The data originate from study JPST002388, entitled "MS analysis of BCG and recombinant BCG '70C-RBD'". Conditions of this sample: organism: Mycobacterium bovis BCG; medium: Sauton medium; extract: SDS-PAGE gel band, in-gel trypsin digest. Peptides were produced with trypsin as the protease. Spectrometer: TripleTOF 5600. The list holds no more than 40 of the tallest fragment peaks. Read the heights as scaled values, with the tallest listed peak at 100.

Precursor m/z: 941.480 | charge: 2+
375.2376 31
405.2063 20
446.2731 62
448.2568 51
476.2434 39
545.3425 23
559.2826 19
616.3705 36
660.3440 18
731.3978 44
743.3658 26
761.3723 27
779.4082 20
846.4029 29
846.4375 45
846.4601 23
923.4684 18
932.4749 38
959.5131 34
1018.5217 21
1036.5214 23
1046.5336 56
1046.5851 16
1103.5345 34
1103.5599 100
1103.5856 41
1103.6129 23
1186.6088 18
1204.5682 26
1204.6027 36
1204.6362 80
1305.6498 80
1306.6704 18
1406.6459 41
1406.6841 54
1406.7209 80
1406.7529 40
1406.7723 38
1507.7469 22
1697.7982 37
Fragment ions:
- y3 +SLR, 375.24
- y4 +A, 446.27
- y5 +V, 545.34
- y6 +A, 616.37
- y7 +D, 731.40
- y8 +D, 846.44
- y9 +I, 959.51
- y10 +S, 1046.53
- y11 +G, 1103.56
- y12 +T, 1204.60
- y13 +T, 1305.65
- y14 +T, 1406.72
- y17 +AGY, 1697.80
- b5, 476.24
- b8 +TTT, 779.41
- b10 +GS, 923.47
- b11 +I, 1036.52
- b16, 1507.75
- y12-H2O, 1186.61
- b6-H2O, 559.28
- b7-H2O, 660.34
- b8-H2O, 761.37
- b11-H2O, 1018.52
- a5, 448.26
- prec-H2O++, 932.47
- y13 13C, 1306.67
Best match: LAAGYTTTGSIDDAVASLR
Est. probability: 0.99
Competing matches: none in contention
PTMs: none; Chemical formula: C80H132N22O30; Intensity explained: 67%; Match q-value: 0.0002; Measured neutral mass: 1880.945 Da; Order not shown by the fragments: L1-A2, A3-Y5, S17-R19